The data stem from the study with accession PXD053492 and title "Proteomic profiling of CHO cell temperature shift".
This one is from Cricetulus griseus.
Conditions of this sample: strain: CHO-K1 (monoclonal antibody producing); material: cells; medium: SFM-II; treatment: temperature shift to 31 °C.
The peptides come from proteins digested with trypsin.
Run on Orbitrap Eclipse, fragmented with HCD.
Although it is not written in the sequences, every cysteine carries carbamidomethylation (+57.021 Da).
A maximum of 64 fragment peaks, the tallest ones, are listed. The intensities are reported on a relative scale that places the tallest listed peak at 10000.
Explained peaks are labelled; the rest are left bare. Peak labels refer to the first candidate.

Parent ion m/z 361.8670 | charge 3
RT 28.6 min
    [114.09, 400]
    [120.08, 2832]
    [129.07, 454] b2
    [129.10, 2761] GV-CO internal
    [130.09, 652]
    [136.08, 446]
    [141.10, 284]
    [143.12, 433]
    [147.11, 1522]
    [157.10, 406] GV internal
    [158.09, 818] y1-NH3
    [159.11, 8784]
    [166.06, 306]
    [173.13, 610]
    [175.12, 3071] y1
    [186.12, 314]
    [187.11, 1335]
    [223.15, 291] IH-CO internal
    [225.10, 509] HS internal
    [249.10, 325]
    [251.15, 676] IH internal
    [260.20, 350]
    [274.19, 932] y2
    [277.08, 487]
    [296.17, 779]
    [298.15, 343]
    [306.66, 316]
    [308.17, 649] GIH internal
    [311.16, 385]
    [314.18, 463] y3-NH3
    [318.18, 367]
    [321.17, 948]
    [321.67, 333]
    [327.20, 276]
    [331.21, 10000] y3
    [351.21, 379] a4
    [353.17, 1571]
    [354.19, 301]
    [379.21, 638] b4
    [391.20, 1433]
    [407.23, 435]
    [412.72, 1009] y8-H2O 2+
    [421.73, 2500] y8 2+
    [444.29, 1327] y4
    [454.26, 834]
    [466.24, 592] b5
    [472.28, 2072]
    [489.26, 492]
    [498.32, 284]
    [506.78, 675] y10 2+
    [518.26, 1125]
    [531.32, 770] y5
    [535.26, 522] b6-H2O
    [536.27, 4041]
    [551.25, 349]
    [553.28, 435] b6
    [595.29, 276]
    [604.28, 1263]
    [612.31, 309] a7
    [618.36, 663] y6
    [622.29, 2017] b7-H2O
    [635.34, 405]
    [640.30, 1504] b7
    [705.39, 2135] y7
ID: AGIHSSSIGVR [secure, 99%]
Modified residues: none; Formula: C45H78N16O15; Monoisotopic mass: 1082.5833 Da; Error: -3.8 ppm; Bond coverage: 10 of 10; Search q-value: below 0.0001; Measured neutral mass: 1082.579 Da